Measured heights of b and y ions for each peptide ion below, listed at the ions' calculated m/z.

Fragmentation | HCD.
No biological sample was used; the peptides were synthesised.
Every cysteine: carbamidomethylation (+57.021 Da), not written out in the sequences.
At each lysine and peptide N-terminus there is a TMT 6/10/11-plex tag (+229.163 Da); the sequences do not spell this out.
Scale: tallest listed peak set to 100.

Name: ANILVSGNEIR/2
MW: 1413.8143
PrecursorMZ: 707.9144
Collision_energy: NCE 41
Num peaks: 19
175.119 91 y1
288.203 90 y2
301.207 51 b1
415.250 100 b2
417.246 6 y3
528.334 99 b3
531.289 4 y4
588.310 11 y5
641.418 100 b4
675.342 20 y6
740.487 39 b5
774.410 19 y7
827.519 11 b6
884.540 9 b7
887.495 25 y8
998.583 11 b8
1000.579 10 y9
1114.621 15 y10
1127.626 7 b9

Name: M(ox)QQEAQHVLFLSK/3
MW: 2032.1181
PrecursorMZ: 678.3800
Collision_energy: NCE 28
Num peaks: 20
376.276 16 y1
463.308 47 y2
536.839 11 y7²⁺
549.764 100 b7²⁺
576.392 39 y3
599.298 92 b8²⁺
633.323 1 b3
636.387 2 y9²⁺
655.840 63 b9²⁺
723.460 62 y4
729.374 29 b10²⁺
762.365 6 b4
785.916 11 b11²⁺
829.432 4 b12²⁺
833.402 6 b5
836.544 83 y5
935.613 19 y6
961.461 26 b6
1072.672 3 y7
1098.520 2 b7

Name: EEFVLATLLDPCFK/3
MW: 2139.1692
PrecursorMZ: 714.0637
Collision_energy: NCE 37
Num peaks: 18
342.191 7 y3²⁺
359.213 2 b1
376.276 27 y1
390.717 39 y4²⁺
488.255 9 b2
523.344 32 y2
635.324 29 b3
683.375 25 y3
734.392 81 b4
780.428 100 y4
847.476 39 b5
895.455 21 y5
918.513 28 b6
1008.539 7 y6
1019.561 18 b7
1132.645 3 b8
1245.729 2 b9
1360.756 6 b10

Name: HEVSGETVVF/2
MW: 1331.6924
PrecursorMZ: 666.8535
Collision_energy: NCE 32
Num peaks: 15
166.086 11 y1
265.155 27 y2
367.229 8 b1
370.200 14 b5²⁺
434.722 59 b6²⁺
485.246 100 b7²⁺
496.272 19 b2
534.780 11 b8²⁺
595.340 49 b3
682.372 27 b4
739.394 14 b5
868.436 59 b6
969.484 81 b7
1068.552 49 b8
1167.621 5 b9

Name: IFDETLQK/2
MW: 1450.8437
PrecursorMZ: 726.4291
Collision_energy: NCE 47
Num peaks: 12
343.254 86 b1
376.276 66 y1
490.323 20 b2
504.334 35 y2
605.350 100 b3
617.418 14 y3
718.466 8 y4
734.392 42 b4
835.440 21 b5
847.509 5 y5
948.524 3 b6
1109.604 3 y7

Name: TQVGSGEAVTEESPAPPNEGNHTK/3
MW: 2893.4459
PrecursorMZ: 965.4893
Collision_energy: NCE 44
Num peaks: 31
307.695 5 y3²⁺
331.218 24 b1
376.276 41 y1
393.227 2 y5²⁺
457.748 4 y6²⁺
459.276 63 b2
477.323 60 y2
514.770 8 y7²⁺
558.345 47 b3
563.296 34 y8²⁺
611.823 58 y9²⁺
614.382 36 y3
615.366 37 b4
702.398 29 b5
728.425 11 y4
759.420 33 b6
785.447 25 y5
888.462 100 b7
914.489 11 y6
1028.532 10 y7
1058.568 32 b9
1068.524 2 y18²⁺
1125.585 22 y8
1159.616 10 b10
1222.638 25 y9
1288.658 8 b11
1293.675 2 y10
1390.728 3 y11
1417.701 6 b12
1477.760 2 y12
1504.733 2 b13

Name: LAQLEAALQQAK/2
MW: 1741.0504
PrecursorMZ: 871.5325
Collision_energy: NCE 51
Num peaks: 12
343.254 100 b1
376.276 22 y1
414.291 77 b2
447.313 16 y2
542.350 88 b3
575.371 6 y3
655.434 25 b4
703.430 3 y4
784.477 43 b5
816.514 2 y5
855.514 19 b6
926.551 7 b7